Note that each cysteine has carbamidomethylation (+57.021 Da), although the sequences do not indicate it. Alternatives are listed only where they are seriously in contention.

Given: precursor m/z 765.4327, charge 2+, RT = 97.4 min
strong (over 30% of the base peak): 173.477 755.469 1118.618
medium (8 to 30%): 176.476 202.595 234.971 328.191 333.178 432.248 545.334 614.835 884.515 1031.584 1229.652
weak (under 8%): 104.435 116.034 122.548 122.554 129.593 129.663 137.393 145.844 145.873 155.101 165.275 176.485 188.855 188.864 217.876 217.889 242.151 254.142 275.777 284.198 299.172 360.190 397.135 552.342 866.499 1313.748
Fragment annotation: y3 +EGK 333.178 | y4 +V 432.248 | y5 +L 545.334 | y7 +PL 755.469 | y8 +E 884.515 | y9 +F 1031.584 | y10 +S 1118.618 | b3 +LGI 284.198 | y8-H2O 866.499 | y11-NH3 1229.652 | y11-H2O 2+ 614.835 | internal-IQ 242.151 | internal-GIQ 299.172 | internal-PLLVE 552.342
Potential peptides:
* LGIQSFEPLLVEGK, 99%
PTMs: none
Precursor error: +0.5 ppm
From protein: DNA-directed RNA polymerase subunit beta' (rpoC, Q727C6)
Protein positions: 438-451
Species: Nitratidesulfovibrio vulgaris
Residues whose order the peaks leave open: L1-I3, P8-L9, E12-K14

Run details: The sample was prepared from Nitratidesulfovibrio vulgaris str. Hildenborough. Proteins were digested with trypsin. Data were collected with HCD fragmentation on Orbitrap Fusion.